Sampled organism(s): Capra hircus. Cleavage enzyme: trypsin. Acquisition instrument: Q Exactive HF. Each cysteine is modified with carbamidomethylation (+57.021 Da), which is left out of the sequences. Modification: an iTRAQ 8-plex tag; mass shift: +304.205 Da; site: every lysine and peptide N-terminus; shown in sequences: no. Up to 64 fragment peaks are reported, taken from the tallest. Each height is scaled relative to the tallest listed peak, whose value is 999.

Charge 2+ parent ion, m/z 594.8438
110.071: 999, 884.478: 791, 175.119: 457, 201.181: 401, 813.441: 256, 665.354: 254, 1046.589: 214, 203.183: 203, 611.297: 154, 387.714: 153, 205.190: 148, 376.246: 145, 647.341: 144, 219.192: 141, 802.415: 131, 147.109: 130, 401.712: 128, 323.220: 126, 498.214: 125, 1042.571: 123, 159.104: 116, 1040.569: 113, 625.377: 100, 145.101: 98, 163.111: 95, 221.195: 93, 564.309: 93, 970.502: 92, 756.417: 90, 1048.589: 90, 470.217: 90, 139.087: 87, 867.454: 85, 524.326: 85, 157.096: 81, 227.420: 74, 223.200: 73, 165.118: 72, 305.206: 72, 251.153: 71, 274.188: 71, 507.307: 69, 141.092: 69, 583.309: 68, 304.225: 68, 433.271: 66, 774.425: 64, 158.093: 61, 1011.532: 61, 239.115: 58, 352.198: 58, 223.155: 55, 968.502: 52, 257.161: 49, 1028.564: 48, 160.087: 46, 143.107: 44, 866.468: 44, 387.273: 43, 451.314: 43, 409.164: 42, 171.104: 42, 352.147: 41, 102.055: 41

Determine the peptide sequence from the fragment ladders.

The 2+ precursor at m/z 594.8438 corresponds to a neutral mass of 1187.673 Da.

Beginning at water plus a proton (19.018), read the y ions from the C-terminus:
y1 175.119: +156.101 = R
y2 274.188: +99.069 = V
y3 387.273: +113.085 = L/I
y4 524.326: +137.053 = H
y5 625.377: +101.051 = T
y6 756.417: +131.040 = M
y7 813.441: +57.024 = G
Subtracting the last y ion from MH+: 375.24 = A with the terminal +304.21

With a proton (1.007) as the starting point, the b ladder from the N-terminus reads:
b1 376.246: +375.239 = A with the terminal +304.21
b2 433.271: +57.025 = G
b3 564.309: +131.038 = M
b4 665.354: +101.045 = T
b5 802.415: +137.061 = H
MH+ minus water minus the last b ion: 368.25 = residues left unassigned

Matched to AGMTHIVR, 1187.675 Da calc. Telling L from I takes more than these masses.

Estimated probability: 99%
Interpreted peaks:
175.119 y_1
274.188 y_2
387.273 y_3
524.326 y_4
625.377 y_5
756.417 y_6
813.441 y_7
376.246 b_1
433.271 b_2
564.309 b_3
665.354 b_4
802.415 b_5
401.712 b_5++
158.093 y_1-NH3
257.161 y_2-NH3
507.307 y_4-NH3
647.341 b_4-H2O
774.425 a_5
352.198 internal THI
110.071 immonium H